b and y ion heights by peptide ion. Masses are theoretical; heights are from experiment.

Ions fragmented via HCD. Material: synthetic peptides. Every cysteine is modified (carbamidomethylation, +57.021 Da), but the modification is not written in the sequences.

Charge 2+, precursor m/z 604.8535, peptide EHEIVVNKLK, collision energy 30
147.113 35 y1
260.197 19 y2
267.109 99 b2
388.292 10 y3
396.151 64 b3
502.335 18 y4
509.235 16 b4
531.801 15 b9++
540.332 53 y9++
601.403 39 y5
608.304 16 b5
700.472 63 y6
707.372 14 b6
813.556 56 y7
821.415 7 b7
942.598 100 y8
1062.594 8 b9

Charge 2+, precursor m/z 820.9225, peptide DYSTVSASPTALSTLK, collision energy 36
147.113 16 y1
260.197 10 y2
279.098 100 b2
361.245 14 y3
366.130 12 b3
448.277 46 y4
561.361 25 y5
632.398 15 y6
830.498 58 y8
917.530 44 y9
988.567 25 y10
1075.599 77 y11
1174.668 12 y12
1275.715 4 y13

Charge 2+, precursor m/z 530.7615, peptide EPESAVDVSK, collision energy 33
147.113 81 y1
227.103 100 b2
234.145 59 y2
333.213 22 y3
356.145 25 b3
443.177 10 b4
448.240 21 y4
466.240 9 y9++
514.214 12 b5
547.309 13 y5
705.378 40 y7
728.310 25 b7
834.420 79 y8

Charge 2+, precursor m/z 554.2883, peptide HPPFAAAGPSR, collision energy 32
175.119 2 y1
235.119 28 b2
244.135 1 y5++
315.172 1 y7++
359.204 1 y3
388.706 1 y8++
416.225 2 y4
437.233 13 y9++
479.240 1 b4
485.759 100 y10++
487.262 3 y5
550.277 1 b5
558.299 4 y6
629.337 6 y7
692.352 1 b7
749.373 1 b8
776.405 8 y8
873.458 29 y9
933.458 1 b10
970.510 10 y10